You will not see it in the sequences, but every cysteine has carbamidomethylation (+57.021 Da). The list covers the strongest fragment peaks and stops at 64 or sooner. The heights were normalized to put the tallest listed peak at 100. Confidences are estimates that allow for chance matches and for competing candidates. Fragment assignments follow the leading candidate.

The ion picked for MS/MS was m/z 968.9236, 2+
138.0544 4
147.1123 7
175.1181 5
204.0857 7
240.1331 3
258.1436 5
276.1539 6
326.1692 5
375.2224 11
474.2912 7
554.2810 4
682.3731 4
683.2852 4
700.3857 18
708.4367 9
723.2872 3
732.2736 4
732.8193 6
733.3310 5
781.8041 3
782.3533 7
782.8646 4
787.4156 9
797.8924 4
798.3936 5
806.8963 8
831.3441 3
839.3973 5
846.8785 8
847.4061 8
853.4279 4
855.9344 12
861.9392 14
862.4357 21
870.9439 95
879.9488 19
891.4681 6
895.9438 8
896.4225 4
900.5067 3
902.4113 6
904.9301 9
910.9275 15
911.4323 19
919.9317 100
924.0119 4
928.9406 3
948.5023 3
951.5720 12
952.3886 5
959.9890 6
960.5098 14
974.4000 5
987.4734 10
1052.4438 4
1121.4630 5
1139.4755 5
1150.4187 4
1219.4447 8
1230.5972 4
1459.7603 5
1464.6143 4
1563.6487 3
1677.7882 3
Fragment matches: 147.1123: y1, 258.1436: y2-H2O, 276.1539: y2, 326.1692: int(PEV), 375.2224: y3, 474.2912: y4, 554.2810: int(PEVVE), 682.3731: y6-H2O, 683.2852: b12-H3PO4^2+, 700.3857: y6, 723.2872: b6-H3PO4, 732.2736: b12^2+, 732.8193: b13-H3PO4^2+, 733.3310: b13-H3PO4^2+ iso1, 781.8041: b13^2+, 782.3533: b14-H3PO4^2+, 782.8646: b14-H3PO4^2+ iso1, 787.4156: y7, 831.3441: b14^2+, 846.8785: b15-H3PO4^2+, 900.5067: y8, 919.9317: precursor-H3PO4^2+, 1052.4438: b9-H3PO4, 1139.4755: b10-H3PO4, 1150.4187: b9, 1219.4447: b10-H2O
Peptide: SS(ph)RRSS(ph)SELSPEVVEK
Certainty: 15%
Competing matches: SSRRS(ph)S(ph)SELSPEVVEK, 15%; SS(ph)RRS(ph)SSELSPEVVEK, 10%; SS(ph)RRSSS(ph)ELSPEVVEK, 10%

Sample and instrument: Organism(s): Mus musculus. Conditions of this sample: strain: E14TG2a embryonic stem cells; material: nuclear extract; genotype: 3xHA-E2F6 expressing; treatment: anti-HA immunoprecipitation. Measured on Q Exactive Plus.